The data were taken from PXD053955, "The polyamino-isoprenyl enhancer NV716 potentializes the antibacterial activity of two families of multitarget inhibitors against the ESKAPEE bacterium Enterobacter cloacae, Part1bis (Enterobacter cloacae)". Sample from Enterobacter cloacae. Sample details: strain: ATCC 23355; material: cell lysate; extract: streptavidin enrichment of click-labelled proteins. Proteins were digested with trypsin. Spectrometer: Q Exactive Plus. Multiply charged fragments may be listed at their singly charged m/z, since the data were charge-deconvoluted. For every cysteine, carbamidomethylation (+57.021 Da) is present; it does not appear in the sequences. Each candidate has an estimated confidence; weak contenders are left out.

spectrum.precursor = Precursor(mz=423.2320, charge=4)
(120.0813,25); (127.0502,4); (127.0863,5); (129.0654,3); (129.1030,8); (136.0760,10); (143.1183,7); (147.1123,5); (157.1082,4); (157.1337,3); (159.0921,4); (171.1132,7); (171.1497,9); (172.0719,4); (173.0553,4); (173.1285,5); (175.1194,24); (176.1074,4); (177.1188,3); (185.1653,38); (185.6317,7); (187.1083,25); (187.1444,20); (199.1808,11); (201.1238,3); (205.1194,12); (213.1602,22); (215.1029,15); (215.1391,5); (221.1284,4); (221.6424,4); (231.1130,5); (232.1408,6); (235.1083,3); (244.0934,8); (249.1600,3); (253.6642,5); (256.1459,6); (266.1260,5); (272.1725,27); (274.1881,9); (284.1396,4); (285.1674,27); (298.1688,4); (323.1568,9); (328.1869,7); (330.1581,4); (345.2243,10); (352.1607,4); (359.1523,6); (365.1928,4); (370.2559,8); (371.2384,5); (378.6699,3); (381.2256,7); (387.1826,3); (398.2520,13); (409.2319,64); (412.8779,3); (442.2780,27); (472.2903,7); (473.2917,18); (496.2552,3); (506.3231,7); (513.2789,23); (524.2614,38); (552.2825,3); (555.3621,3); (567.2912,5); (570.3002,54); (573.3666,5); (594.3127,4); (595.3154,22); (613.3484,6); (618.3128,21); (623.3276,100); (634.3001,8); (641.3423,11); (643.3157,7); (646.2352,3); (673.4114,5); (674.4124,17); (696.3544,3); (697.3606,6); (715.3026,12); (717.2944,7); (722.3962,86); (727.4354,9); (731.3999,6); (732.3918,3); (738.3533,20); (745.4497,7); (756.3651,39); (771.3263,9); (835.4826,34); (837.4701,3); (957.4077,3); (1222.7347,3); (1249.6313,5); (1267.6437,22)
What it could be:
1. RQIDGADVIVVDHPR (confidence 99%)
Mods: none | Chemical formula: C72H120N24O23 | Theoretical neutral mass: 1688.8958 Da | Precursor error: +1.8 ppm | Matched intensity: 58% | Bond coverage: 13 of 14 | Residues whose order the peaks leave open: R1-Q2
Identified fragments:
mz,ion
623.3276,y5
722.3962,y6
409.2319,y3
570.3002,b5
756.3651,b7
185.1653,int VI-CO
524.2614,y4
835.4826,y7
272.1725,y2
285.1674,b2
187.1083,int DV-CO
175.1194,y1
513.2789,b4
213.1602,int VI
738.3533,b7-H2O
215.1029,int DV
398.2520,b3
205.1194,y3²⁺
641.3423,b6
370.2559,a3
244.0934,int DGA
381.2256,b3-NH3
328.1869,int DVI
173.0553,int DG
157.1082,y1-H2O
352.1607,int VDH
129.0654,int GA
496.2552,b4-NH3